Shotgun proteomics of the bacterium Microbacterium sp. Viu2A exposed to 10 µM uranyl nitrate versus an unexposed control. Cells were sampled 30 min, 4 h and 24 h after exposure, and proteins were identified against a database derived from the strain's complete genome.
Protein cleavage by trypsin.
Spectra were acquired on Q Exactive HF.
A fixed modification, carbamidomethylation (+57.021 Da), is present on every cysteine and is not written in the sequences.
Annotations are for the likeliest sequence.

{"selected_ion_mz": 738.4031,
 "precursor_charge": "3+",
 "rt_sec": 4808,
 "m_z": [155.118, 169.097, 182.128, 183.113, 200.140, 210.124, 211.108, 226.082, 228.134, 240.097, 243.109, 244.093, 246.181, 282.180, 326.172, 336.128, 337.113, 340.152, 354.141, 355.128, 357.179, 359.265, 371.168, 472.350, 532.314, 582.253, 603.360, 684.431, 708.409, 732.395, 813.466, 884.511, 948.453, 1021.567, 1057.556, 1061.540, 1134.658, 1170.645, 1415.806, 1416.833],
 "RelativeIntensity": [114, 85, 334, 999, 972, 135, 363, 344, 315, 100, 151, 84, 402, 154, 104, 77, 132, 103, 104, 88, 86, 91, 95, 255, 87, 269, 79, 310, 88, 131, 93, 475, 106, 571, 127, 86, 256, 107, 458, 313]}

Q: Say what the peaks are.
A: internal AP (169.097) | a2 (200.140) | b2-H2O (210.124) | b2-NH3 (211.108) | internal EN-H2O (226.082) | b2 (228.134) | internal NQ (243.109) | internal EN (244.093) | y2 (246.181) | internal PAL (282.180) | internal PDL (326.172) | b3-NH3 (340.152) | b3 (357.179) | y3 (359.265) | internal NQQ (371.168) | y4 (472.350) | b5-NH3 (582.253) | internal PALLHA (603.360) | y6 (684.431) | y13^2 (708.409) | p-H2O^3 (732.395) | y7 (813.466) | y8 (884.511) | b9-H2O (948.453) | y9 (1021.567) | b10-H2O (1061.540) | y10 (1134.658) | y13 (1415.806)

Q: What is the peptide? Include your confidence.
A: QVENQQAPALLHAEPDLLVK
Estimated probability: 0.99

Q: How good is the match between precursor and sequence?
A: The error is +1.0 ppm, given a calculated m/z of 738.4023.